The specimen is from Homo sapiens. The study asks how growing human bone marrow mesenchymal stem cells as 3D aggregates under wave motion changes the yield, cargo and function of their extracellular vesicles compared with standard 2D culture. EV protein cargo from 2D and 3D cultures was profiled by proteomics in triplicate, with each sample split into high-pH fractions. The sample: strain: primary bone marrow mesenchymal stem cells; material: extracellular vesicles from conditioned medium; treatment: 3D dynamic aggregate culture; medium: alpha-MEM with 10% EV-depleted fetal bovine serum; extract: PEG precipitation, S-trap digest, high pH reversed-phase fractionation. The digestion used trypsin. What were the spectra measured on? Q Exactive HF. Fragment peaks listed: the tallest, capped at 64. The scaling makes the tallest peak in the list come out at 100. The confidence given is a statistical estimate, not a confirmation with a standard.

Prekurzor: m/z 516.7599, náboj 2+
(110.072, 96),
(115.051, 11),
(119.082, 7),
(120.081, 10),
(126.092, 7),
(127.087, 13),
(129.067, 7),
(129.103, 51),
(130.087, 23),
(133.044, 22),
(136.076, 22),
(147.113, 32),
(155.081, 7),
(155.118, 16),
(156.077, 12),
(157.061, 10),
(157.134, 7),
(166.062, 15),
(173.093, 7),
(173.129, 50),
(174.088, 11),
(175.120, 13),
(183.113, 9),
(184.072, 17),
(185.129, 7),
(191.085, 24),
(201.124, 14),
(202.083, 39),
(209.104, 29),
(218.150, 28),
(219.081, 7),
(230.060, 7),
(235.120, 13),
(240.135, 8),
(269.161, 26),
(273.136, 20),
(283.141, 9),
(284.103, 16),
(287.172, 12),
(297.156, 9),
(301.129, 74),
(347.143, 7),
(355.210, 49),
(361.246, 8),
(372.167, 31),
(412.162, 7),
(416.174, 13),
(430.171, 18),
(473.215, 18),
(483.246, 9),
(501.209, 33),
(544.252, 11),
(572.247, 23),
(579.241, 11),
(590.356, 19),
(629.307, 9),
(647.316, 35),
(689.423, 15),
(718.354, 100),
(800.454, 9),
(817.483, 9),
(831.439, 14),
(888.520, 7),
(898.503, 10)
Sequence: GGSLAEYHAK
Reliability: 99%
Molecular formula: C45H69N13O15; Calculated mass: 1031.5036 Da; Bonds covered: 7 of 9; Protein match: Apolipoprotein A-I (APOA1, P15497); Specificity: one end was not made by the enzyme
Fragment ions: 110.072 = immonium H | 115.051 = b2+ | 129.103 = y1-H2O+ | 130.087 = y1-NH3+ | 136.076 = immonium Y | 147.113 = y1+ | 174.088 = a3+ | 184.072 = b3-H2O+ | 201.124 = y2-NH3+ | 202.083 = b3+ | 218.150 = y2+ | 297.156 = b4-H2O+ | 355.210 = y3+ | 372.167 = int YHA | 412.162 = int EYH-H2O | 430.171 = int EYH | 501.209 = int AEYH | 629.307 = y5-H2O+ | 647.316 = y5+ | 718.354 = y6+ | 831.439 = y7+